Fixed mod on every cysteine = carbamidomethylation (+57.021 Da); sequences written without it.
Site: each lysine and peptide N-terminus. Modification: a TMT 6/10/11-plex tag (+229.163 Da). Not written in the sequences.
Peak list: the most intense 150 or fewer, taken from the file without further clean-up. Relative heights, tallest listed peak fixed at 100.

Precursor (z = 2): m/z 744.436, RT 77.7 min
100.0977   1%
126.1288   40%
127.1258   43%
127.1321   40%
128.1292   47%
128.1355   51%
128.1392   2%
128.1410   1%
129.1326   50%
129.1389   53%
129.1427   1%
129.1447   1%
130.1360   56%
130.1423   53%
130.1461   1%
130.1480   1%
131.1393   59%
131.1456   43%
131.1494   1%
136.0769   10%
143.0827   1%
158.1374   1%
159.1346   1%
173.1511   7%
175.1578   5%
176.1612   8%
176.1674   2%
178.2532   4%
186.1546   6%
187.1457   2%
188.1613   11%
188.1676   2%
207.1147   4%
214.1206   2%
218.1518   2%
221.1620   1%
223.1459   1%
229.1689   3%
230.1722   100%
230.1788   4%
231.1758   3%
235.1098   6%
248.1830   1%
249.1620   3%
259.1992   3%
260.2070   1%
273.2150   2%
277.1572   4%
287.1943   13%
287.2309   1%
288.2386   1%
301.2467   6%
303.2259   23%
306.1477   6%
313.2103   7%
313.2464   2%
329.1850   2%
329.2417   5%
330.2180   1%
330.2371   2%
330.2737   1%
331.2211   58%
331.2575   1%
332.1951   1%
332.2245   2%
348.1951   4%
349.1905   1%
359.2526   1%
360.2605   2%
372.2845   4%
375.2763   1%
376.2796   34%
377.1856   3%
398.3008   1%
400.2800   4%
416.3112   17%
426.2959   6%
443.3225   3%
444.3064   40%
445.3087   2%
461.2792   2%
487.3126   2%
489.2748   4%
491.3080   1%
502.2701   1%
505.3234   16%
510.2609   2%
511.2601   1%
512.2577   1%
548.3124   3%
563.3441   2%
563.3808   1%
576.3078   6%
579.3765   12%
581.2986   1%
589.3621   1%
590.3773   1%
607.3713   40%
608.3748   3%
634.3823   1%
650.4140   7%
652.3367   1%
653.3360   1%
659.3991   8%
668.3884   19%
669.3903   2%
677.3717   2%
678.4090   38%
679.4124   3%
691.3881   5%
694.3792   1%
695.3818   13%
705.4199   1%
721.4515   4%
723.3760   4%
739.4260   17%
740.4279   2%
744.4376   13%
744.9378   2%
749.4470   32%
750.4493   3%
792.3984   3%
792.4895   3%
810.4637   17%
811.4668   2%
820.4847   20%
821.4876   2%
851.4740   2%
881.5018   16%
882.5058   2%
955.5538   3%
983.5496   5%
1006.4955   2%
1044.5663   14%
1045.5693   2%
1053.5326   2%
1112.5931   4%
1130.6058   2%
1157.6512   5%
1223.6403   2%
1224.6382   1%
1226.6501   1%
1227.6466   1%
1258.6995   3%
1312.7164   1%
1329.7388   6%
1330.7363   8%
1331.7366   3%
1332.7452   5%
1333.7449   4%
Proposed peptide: TIYAAAYEK
ID confidence: 99%
Modified residues: only the fixed ones | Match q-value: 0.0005 | Taxon: Desulfitobacterium hafniense | Precursor neutral mass: 1486.857 Da | Cleavage: one end was not made by the enzyme | Stretches of unproven order: none
Peak labels: y1 376.28; y2 505.32; y3 668.39; y4 739.43; y5 810.46; y6 881.50; y7 1044.57; y8 1157.65; b1 331.22; b2 444.31; b3 607.37; b4 678.41; b5 749.45; b6 820.48; b7 983.55; b8 1112.59; y1-NH3 359.25; y2-H2O 487.31; b2-H2O 426.30; b3-H2O 589.36; a1 303.23; a2 416.31; a3 579.38; a4 650.41; a5 721.45; a6 792.49; a7 955.55; precursor++ 744.44; int. AA 143.08; int. YA-CO 207.11; int. AAA 214.12; int. YA 235.11; int. IY-CO 249.16; int. IY 277.16; int. YAA 306.15; int. IYA 348.20; int. YAAA 377.19; immonium Y 136.08; tag ion 230.17; tag reporter 126.13; tag reporter 127.13; tag reporter 127.13; tag reporter 128.13; tag reporter 128.14; tag reporter 128.14; tag reporter 128.14; tag reporter 129.13; tag reporter 129.14; tag reporter 129.14; tag reporter 129.14; tag reporter 130.14; tag reporter 130.14; tag reporter 130.15; tag reporter 130.15; tag reporter 131.14; tag reporter 131.15; tag reporter 131.15; tag ion isotope 231.18; b1 isotope 332.22; b2 isotope 445.31; b3 isotope 608.37; y3 isotope 669.39; b4 isotope 679.41; y4 isotope 740.43; precursor++ isotope 744.94; b5 isotope 750.45; y5 isotope 811.47; b6 isotope 821.49; y6 isotope 882.51; y7 isotope 1045.57

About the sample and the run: Sampled organism(s): Desulfitobacterium hafniense DCB-2. Sample conditions: strain: DCB-2; material: cells; extract: OFF-Gel peptide fraction; fraction: 07. Protein digestion was performed with trypsin. Measured on Orbitrap Fusion Lumos (HCD).